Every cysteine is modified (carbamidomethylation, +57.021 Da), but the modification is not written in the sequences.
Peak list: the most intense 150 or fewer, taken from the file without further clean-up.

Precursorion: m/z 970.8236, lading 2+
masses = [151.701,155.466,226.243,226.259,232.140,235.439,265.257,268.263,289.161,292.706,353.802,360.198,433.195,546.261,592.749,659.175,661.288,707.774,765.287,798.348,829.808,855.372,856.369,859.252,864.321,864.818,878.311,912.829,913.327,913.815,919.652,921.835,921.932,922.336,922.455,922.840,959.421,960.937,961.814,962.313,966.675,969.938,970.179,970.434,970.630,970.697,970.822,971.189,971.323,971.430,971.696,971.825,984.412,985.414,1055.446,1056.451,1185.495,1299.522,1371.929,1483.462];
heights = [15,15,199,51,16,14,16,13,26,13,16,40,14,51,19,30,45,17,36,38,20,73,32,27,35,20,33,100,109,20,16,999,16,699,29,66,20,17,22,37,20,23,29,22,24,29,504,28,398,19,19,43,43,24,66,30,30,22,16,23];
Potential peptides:
#1 DS[+79.9663]EDDDEAEGHDGEAGGR (prob. 0.99)
Modifications: phosphorylation on S2; Chemical formula: C69H102N23O41P; Precursor error: -0.8 ppm; Share of listed intensity explained: 78%; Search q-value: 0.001; From protein: Nascent polypeptide-associated complex subunit alpha-like protein 3 (At5g13850, Q6ICZ8); Position in protein: 35-52; Species: Arabidopsis thaliana; Termini: one end was not made by the enzyme
Ions assigned:
- y2, 232.140
- y3, 289.161
- y4, 360.198
- y6, 546.261
- y12++, 592.749
- b6-H3PO4, 659.175
- y7, 661.288
- y14++, 707.774
- y15++, 765.287
- y8, 798.348
- y16++, 829.808
- y9, 855.372
- y9 13C, 856.369
- b8-H3PO4, 859.252
- y17-H3PO4++, 864.321
- y17-H3PO4++ 13C, 864.818
- parent-H3PO4++, 921.835
- parent-H3PO4++ 13C, 922.336
- parent-H3PO4++ 13C2, 922.840
- parent-H2O++, 961.814
- parent-NH3++, 962.313
- parent++, 970.822
- parent++ 13C, 971.323
- parent++ 13C2, 971.825
- y10, 984.412
- y10 13C, 985.414
- y11, 1055.446
- y11 13C, 1056.451
- y13, 1299.522
- b14-H3PO4, 1483.462

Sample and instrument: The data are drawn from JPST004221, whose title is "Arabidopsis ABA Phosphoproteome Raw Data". The origin of the sample is Arabidopsis thaliana. Sample details: strain: Col-0; genotype: wild type; material: root; treatment: abscisic acid (ABA); dose: 50 µM; time: 0 min; extract: phosphopeptide enrichment (HAMMOC). The enzyme used for digestion was trypsin. Spectra were recorded on Q Exactive using HCD fragmentation.